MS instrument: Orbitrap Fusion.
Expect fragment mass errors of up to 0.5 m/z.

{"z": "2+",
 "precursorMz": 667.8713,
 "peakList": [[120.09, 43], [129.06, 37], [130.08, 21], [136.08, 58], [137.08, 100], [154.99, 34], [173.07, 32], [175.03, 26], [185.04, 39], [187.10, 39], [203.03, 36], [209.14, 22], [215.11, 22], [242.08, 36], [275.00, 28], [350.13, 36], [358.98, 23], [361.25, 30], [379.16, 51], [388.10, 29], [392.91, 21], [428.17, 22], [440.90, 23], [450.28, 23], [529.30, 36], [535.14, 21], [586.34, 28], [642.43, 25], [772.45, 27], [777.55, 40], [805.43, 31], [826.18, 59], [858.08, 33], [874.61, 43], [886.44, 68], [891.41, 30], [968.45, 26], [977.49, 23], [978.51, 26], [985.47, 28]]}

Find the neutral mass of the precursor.
Neutral mass: 1333.728 Da; formula: (m/z − 1.00728) × 2.

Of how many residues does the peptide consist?
Number of residues: 12.

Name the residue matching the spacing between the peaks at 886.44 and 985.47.
Gap of 99.03 observed, consistent with residue mass 99.07 for valine (V).

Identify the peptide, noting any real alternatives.
MAFVNSVAK[+8.0142]PPR[+10.0083] (confidence 0.99)

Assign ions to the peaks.
886.44 is y8 | 379.16 is y3 | 120.09 is immonium F | 185.04 is y1 | 203.03 is b2 | 350.13 is b3 | 361.25 is y3-H2O | 985.47 is y9 | 586.34 is y5 | 772.45 is y7 | 968.45 is y9-NH3 | 175.03 is a2 | 535.14 is a5

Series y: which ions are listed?
y1, y3, y5, y7, y8 and y9.

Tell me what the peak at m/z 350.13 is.
The identity of the m/z 350.13 peak is b3: the first 3 residues (MAF), charge 1+.